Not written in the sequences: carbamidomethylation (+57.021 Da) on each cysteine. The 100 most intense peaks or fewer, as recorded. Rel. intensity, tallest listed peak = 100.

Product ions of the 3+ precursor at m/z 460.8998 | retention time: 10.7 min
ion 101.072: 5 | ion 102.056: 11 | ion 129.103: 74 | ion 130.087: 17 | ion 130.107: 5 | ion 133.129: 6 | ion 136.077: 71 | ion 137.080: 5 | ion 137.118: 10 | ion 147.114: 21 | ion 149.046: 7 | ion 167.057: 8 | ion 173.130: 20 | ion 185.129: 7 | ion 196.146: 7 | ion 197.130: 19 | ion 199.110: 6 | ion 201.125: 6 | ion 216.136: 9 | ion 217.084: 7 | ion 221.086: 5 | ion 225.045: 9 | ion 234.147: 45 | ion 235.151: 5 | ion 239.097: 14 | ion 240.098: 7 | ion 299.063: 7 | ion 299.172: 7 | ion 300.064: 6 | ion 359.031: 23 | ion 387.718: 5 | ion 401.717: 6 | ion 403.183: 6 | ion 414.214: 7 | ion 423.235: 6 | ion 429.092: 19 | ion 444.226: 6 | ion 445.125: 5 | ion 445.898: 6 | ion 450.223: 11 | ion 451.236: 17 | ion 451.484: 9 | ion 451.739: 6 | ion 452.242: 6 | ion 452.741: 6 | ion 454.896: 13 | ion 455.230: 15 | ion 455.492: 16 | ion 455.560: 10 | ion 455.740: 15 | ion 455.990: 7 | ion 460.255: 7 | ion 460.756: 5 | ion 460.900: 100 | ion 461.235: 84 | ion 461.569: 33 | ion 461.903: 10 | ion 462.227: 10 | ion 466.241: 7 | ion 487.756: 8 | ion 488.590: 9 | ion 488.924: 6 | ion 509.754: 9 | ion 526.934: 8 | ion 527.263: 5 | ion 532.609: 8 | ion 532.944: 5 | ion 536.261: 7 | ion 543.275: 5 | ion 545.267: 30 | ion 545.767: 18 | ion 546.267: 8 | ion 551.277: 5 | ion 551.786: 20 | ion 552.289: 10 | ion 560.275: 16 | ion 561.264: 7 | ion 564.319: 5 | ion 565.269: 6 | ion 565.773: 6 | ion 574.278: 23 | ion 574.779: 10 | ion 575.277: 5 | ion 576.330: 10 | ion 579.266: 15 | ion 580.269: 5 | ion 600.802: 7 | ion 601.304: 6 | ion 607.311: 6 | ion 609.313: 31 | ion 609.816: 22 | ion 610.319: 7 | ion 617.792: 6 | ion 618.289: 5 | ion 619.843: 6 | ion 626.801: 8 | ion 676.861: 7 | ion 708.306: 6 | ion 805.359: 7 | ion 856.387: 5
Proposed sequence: YKRQPEESESK (99%)
PTMs: none; Mass error: +6.8 ppm; Matched intensity: 63%; Cleavages seen: 9 of 10; Protein's organism: Homo sapiens; Stretches of unproven order: R3-Q4
What each peak is:
immonium Q 101.072
immonium E 102.056
y1-H2O 129.103
y1-NH3 130.087
y1-H2O isotope 130.107
immonium Y 136.077
immonium Y isotope 137.080
y1 147.114
y2-H2O 216.136
int ES 217.084
y2 234.147
y2 isotope 235.151
b6++ 401.717
y7++ 403.183
y4 450.223
parent-H2O+++ 454.896
parent-NH3+++ 455.230
parent-NH3+++ isotope 455.560
parent+++ 460.900
parent+++ isotope 461.235
parent+++ 2nd isotope 461.569
parent+++ 3rd isotope 461.903
b7++ 466.241
b8++ 509.754
y9-H2O++ 536.261
y9++ 545.267
y9++ isotope 545.767
y9++ 2nd isotope 546.267
y5-H2O 561.264
b9-H2O++ 565.269
b9-H2O++ isotope 565.773
b9++ 574.278
b9++ isotope 574.779
b9++ 2nd isotope 575.277
b4 576.330
y5 579.266
y5 isotope 580.269
y10-NH3++ 600.802
y10-NH3++ isotope 601.304
y10++ 609.313
y10++ isotope 609.816
y10++ 2nd isotope 610.319
b10++ 617.792
b10++ isotope 618.289
y6 708.306
y7 805.359

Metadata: Origin (species): Homo sapiens. Sample conditions: extract: whole proteome; method: triplex SILAC (light/medium/heavy), basic reversed-phase fractionation, Q Exactive; silac mix: light lenalidomide 1 uM, medium lenalidomide 10 uM, heavy DMSO; fraction: 02. Enzyme: trypsin. Which fragmentation method? HCD.